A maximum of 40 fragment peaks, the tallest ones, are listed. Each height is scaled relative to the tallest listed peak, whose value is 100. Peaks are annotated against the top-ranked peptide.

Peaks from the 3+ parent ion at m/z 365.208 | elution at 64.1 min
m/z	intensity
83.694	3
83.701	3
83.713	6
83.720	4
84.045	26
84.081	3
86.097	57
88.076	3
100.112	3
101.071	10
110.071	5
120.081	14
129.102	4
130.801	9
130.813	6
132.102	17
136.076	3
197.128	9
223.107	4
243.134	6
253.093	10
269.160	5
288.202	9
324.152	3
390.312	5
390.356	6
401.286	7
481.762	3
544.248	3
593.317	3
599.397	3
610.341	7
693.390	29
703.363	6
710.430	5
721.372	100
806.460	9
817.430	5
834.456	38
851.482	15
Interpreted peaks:
| m/z | ion |
|---|---|
| 132.102 | y1 +L |
| 253.093 | b2 +DH |
| 593.317 | b5 +ARL |
| 721.372 | b6 +Q |
| 834.456 | b7 +L |
| 481.762 | b8++ +Q |
| 243.134 | y2-NH3 |
| 703.363 | b6-H2O |
| 817.430 | b7-NH3 |
| 806.460 | a7 |
| 84.045 | Imm-Q-NH3 |
| 86.097 | Imm-L/I |
| 101.071 | Imm-Q |
| 110.071 | Imm-H |
Peptide: DHARLQLQL
P(correct): 99%
Backbone bonds with an ion: 5 of 8
Protein's organism: Homo sapiens

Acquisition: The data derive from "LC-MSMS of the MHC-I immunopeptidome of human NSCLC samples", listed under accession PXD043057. Sample organism: Homo sapiens. Recorded for this sample: material: lung tumor tissue; clinical group: non-small cell lung carcinoma; extract: MHC class I immunoprecipitation (W6/32), eluted peptides. The peptides went into the measurement without being digested by a protease. Data were collected on orbitrap.